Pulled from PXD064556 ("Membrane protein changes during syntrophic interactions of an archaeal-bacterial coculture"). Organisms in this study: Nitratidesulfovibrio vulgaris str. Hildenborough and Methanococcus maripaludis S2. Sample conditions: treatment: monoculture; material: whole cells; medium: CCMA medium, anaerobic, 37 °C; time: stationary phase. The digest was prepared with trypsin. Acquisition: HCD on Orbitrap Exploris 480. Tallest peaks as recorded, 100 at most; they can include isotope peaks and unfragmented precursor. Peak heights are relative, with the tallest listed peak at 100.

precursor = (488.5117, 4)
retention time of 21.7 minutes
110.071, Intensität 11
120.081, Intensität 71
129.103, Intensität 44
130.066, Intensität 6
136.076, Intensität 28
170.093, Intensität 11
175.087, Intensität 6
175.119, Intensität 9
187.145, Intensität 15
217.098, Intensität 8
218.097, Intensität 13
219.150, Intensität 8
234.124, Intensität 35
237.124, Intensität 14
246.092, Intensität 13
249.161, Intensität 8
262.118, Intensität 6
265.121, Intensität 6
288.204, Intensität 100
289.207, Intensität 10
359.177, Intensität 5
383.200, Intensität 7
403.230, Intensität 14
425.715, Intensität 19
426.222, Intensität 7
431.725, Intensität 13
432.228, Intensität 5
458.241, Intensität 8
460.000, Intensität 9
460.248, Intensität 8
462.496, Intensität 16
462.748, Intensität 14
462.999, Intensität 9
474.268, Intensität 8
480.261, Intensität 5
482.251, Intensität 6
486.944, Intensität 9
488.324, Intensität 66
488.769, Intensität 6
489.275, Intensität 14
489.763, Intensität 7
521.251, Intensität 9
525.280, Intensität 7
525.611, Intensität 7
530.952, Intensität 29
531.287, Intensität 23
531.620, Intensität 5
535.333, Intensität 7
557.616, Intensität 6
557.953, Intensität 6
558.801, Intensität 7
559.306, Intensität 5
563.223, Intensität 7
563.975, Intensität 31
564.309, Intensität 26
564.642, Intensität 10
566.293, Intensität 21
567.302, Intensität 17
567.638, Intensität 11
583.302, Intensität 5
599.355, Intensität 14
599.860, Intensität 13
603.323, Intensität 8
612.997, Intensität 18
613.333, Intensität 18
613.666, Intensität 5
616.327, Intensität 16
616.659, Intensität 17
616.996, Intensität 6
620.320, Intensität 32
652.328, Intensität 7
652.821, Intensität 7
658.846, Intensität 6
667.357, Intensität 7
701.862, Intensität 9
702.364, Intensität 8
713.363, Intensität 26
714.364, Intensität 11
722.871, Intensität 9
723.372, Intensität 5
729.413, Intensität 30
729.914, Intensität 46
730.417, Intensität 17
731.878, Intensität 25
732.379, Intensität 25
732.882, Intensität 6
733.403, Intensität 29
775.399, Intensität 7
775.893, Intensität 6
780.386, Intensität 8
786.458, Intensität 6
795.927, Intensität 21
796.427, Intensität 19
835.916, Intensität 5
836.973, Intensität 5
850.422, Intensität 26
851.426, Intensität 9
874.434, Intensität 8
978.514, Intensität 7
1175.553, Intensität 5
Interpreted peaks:
- 175.12: y1
- 288.20: y2
- 403.23: y3
- 566.29: y4
- 713.36: y5
- 850.42: y6
- 425.72: y6^2
- 978.51: y7
- 603.32: y9^2
- 667.36: y10^2
- 731.88: y11^2
- 795.93: y12^2
- 530.95: y12^3
- 563.98: y13^3
- 613.00: y14^3
- 460.00: y14^4
- 262.12: b2
- 658.85: y10-NH3^2
- 722.87: y11-H2O^2
- 234.12: a2
- 563.22: int(HFYD)
- 110.07: imm(H)
- 120.08: imm(F)
- 136.08: imm(Y)
- 289.21: y2 13C
- 460.25: y14^4 13C
- 531.29: y12^3 13C
- 531.62: y12^3 13C2
- 564.31: y13^3 13C
- 564.64: y13^3 13C2
- 613.33: y14^3 13C
- 613.67: y14^3 13C2
- 714.36: y5 13C
- 723.37: y11-H2O^2 13C
- 732.38: y11^2 13C
- 732.88: y11^2 13C2
- 796.43: y12^2 13C
- 851.43: y6 13C
Peptide: NFVKEQNIKHFYDIR
Reliability: near certain, 99%
Other candidates: none in contention
PTMs: none | Molecular formula: C90H135N25O24 | Precursor mass error: +3.3 ppm | Intensity explained: 49% | Backbone bonds with an ion: 13 of 14 | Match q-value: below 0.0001 | Species: Methanococcus maripaludis | Neutral mass: 1950.018 Da